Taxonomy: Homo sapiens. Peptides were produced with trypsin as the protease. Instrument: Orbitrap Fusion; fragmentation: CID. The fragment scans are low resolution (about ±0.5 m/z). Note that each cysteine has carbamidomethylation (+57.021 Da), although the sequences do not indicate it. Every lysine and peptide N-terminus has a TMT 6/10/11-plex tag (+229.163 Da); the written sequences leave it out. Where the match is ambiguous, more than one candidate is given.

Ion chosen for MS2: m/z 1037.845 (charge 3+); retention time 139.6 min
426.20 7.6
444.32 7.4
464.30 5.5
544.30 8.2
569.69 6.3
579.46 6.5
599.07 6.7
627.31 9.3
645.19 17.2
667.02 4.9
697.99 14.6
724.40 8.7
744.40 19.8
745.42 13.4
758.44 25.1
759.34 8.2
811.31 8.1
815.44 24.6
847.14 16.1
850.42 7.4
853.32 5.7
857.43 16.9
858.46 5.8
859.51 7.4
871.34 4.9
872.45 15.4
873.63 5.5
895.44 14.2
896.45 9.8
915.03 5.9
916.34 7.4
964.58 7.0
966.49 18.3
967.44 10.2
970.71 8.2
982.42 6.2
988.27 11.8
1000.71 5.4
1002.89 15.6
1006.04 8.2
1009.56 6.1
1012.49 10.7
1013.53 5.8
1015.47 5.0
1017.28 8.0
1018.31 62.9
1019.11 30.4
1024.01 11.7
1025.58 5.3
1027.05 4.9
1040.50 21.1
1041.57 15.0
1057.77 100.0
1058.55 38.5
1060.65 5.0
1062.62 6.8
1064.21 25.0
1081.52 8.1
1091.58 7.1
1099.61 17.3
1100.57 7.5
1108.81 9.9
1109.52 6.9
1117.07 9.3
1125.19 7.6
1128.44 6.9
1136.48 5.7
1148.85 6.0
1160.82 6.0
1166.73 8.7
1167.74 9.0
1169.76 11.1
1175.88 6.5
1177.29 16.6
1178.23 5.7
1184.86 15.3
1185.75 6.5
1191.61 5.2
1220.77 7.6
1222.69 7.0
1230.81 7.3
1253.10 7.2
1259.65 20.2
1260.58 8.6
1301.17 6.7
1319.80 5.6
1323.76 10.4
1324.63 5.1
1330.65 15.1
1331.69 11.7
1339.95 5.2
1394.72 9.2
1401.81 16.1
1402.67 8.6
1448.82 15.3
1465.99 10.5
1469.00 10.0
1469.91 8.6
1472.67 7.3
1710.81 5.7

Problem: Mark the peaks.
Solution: 544.30 is y4 | 645.19 is y5 | 758.44 is y6 | 857.43 is y7 | 970.71 is y8 | 1099.61 is y9 | 1259.65 is y10 | 1330.65 is y11 | 1401.81 is y12 | 1472.67 is y13 | 859.51 is y16 2+ | 988.27 is y18 2+ | 1184.86 is y23 2+ | 744.40 is b5 | 815.44 is b6 | 872.45 is b7 | 1040.50 is b9 | 1323.76 is b11 | 1394.72 is b12 | 697.99 is b12 2+ | 1710.81 is b16 | 426.20 is y3-NH3 | 627.31 is y5-H2O | 1081.52 is y9-H2O | 1448.82 is b13-NH3 | 847.14 is b16-H2O 2+ | 1062.62 is b20-H2O 2+ | 895.44 is y17 2+ or y26 3+ | 759.34 is y6 M+1 | 858.46 is y7 M+1 | 873.63 is b7 M+1 | 1041.57 is b9 M+1 | 1100.57 is y9 M+1 | 1260.58 is y10 M+1 | 1324.63 is b11 M+1 | 1331.69 is y11 M+1 | 1402.67 is y12 M+1

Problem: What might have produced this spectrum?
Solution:
- AQEADAGPAPWAASSAAACELVLTTMHR: 99%